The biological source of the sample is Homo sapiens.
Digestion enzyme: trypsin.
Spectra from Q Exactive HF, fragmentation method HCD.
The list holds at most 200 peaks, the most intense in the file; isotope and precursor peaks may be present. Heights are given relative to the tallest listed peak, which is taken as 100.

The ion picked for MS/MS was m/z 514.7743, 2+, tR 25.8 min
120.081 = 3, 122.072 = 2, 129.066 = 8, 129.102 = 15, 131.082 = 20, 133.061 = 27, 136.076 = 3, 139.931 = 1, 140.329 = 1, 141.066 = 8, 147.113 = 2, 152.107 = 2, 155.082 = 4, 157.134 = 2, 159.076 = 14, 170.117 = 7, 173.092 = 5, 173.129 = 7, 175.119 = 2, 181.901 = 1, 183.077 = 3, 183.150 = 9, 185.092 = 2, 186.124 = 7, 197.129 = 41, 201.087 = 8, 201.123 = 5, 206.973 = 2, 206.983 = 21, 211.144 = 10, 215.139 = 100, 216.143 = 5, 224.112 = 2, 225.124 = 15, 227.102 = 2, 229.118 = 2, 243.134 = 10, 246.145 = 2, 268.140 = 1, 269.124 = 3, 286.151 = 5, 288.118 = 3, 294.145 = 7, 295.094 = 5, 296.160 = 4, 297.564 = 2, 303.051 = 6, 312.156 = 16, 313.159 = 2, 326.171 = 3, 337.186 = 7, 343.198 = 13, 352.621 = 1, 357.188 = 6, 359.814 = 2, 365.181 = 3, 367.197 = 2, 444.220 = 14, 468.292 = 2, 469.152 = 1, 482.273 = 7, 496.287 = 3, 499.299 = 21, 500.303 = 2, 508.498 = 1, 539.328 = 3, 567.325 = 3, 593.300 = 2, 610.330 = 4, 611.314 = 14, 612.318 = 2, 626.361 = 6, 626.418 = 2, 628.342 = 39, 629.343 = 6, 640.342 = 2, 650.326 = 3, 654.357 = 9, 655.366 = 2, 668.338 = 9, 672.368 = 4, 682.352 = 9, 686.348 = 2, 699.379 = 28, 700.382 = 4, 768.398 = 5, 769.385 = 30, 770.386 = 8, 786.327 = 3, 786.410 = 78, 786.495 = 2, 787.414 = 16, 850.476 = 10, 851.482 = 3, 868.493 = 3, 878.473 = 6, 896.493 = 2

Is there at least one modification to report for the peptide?
No modifications to list.

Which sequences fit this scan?
ELSAERPLN
Certainty: 0.99

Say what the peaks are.
* 133.061 = y1+
* 246.145 = y2+
* 343.198 = y3+
* 499.299 = y4+
* 628.342 = y5+
* 699.379 = y6+
* 786.410 = y7+
* 243.134 = b2+
* 686.348 = b6+
* 896.493 = b8+
* 229.118 = y2-NH3+
* 326.171 = y3-NH3+
* 482.273 = y4-NH3+
* 610.330 = y5-H2O+
* 611.314 = y5-NH3+
* 682.352 = y6-NH3+
* 768.398 = y7-H2O+
* 769.385 = y7-NH3+
* 225.124 = b2-H2O+
* 312.156 = b3-H2O+
* 668.338 = b6-H2O+
* 878.473 = b8-H2O+
* 215.139 = a2+
* 868.493 = a8+
* 131.082 = int(SA-CO)
* 141.066 = int(SA-H2O)
* 159.076 = int(SA)
* 173.092 = int(AE-CO)
* 173.129 = int(LS-CO)
* 183.077 = int(AE-H2O)
* 183.150 = int(PL-CO)
* 201.087 = int(AE)
* 201.123 = int(LS)
* 211.144 = int(PL)
* 268.140 = int(ER-H2O)
* 286.151 = int(ER)
* 288.118 = int(SAE)
* 357.188 = int(AER)
* 444.220 = int(SAER)
* 496.287 = int(ERPL)
* 216.143 = a2+ isotope
* 313.159 = b3-H2O+ isotope
* 500.303 = y4+ isotope
* 612.318 = y5-NH3+ isotope
* 629.343 = y5+ isotope
* 700.382 = y6+ isotope
* 770.386 = y7-NH3+ isotope
* 787.414 = y7+ isotope